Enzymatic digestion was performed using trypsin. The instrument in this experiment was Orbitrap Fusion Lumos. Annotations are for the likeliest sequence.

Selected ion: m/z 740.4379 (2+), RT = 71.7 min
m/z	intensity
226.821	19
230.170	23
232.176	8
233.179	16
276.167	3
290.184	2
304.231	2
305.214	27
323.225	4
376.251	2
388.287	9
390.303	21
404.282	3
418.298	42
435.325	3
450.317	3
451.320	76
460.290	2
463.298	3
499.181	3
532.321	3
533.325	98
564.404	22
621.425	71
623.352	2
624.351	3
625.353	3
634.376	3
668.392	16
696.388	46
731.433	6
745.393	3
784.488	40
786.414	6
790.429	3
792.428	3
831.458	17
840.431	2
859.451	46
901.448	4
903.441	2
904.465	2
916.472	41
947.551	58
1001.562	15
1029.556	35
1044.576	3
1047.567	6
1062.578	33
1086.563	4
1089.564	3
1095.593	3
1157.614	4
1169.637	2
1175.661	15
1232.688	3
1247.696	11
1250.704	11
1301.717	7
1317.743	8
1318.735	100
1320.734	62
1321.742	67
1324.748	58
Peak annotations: y1 +K[TMTpro] (451.320); y2 +L (564.404); y3 +G (621.425); y4 +Y (784.488); y5 +Y (947.551); y6 +D (1062.578); b1 +[TMTpro]-L (418.298); b2 +D (533.325); b3 +Y (696.388); b4 +Y (859.451); b5 +G (916.472); b6 +L (1029.556); y6-H2O (1044.576); a1 (390.303); a3 (668.392); a4 (831.458); a6 (1001.562); parent-H2O²⁺ (731.433); DYYG internal (499.181); cleaved tag (305.214)
Proposed sequence: [TMTpro]-LDYYGLK[TMTpro] [99%]
Molecular formula: C58[13C]14H112N10[15N]4O18
Precursor error: -1.2 ppm
Share of listed intensity explained: 59%
Bond coverage: 6 of 6
Observed mass: 1478.861 Da
Residues whose order the peaks leave open: none